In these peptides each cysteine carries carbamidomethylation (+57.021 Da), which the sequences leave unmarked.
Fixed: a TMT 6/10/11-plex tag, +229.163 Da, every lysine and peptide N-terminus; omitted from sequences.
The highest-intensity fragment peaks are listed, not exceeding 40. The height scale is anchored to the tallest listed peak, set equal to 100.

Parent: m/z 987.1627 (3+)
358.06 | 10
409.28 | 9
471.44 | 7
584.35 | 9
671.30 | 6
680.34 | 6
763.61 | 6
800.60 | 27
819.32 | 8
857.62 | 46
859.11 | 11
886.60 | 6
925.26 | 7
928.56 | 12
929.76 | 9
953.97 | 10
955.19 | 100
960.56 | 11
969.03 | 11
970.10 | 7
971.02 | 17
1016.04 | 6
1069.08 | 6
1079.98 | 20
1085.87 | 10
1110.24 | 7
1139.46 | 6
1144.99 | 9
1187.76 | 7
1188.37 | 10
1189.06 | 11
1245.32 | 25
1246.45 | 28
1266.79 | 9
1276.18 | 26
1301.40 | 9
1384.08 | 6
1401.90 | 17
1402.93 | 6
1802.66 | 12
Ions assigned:
y3: 409.28
y18³⁺: 763.61
y21²⁺: 1301.40
b1: 358.06
b2: 471.44
b3: 584.35
b11²⁺: 857.62
b15²⁺: 1016.04
b14-H2O²⁺: 971.02
b19-H2O²⁺: 1266.79
y17²⁺ or b16²⁺: 1079.98
y18²⁺ or b17²⁺: 1144.99
y19²⁺ or y10: 1188.37
Putative peptide: QLISEKPSQEDGSTAEEFDSFR isolated at M+1 (tentative); or QLISEKPSQ(+0.98)EDGSTAEEFDSFR (speculative)
Measured neutral mass: 2958.466 Da (M+1 peak)

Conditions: The study covers Homo sapiens and Mus musculus. The sample: material: hippocampus; tmt channels: Ubqln2 knockout and wild type littermates mixed; method: TMT10-plex SPS-MS3, Orbitrap Fusion; fraction: 2. Digestion protease: trypsin. Fragmentation by CID. Fragment tolerance: 0.5 m/z.